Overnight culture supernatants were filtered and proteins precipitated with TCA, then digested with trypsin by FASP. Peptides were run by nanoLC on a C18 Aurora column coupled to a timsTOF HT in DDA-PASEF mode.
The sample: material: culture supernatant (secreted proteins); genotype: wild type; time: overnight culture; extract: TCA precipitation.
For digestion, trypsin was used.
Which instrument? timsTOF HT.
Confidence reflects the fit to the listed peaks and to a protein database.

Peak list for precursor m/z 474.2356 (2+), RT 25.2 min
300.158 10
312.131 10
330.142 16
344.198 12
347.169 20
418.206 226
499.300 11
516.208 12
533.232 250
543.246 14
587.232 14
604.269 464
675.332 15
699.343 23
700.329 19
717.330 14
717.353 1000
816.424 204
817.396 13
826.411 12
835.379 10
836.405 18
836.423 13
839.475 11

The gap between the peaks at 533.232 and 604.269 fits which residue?
The difference is 71.037, which corresponds to alanine (A), residue mass 71.037.

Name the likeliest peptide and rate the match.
{"MVLADAGDR": "firm"}

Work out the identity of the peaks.
300.158 is internal-LAD, 330.142 is y3-NH3, 344.198 is b3, 347.169 is y3, 418.206 is y4, 516.208 is y5-NH3, 533.232 is y5, 604.269 is y6, 699.343 is y7-H2O, 700.329 is y7-NH3, 717.353 is y7, 816.424 is y8